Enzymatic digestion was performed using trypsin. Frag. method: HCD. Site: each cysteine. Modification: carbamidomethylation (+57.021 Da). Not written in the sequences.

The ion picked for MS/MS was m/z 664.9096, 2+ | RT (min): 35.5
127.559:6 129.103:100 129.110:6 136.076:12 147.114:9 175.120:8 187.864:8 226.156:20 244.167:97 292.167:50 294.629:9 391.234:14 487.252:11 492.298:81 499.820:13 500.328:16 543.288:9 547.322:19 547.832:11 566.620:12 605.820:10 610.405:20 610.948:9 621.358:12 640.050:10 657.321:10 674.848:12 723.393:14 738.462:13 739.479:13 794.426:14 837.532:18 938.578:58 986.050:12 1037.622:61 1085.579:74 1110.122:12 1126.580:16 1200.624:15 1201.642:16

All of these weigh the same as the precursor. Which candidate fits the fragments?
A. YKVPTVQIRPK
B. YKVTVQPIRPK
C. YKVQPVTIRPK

B, i.e. YKVTVQPIRPK. The counts of b and y ions that match are 5 for A, 8 for B and 5 for C.

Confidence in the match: firm, 99%
Explained peaks:
y1-H2O: 129.103
imm(Y): 136.076
y1: 147.114
y2-H2O: 226.156
y2: 244.167
b2: 292.167
b3: 391.234
y5: 610.405
y6: 738.462
y7: 837.532
y8: 938.578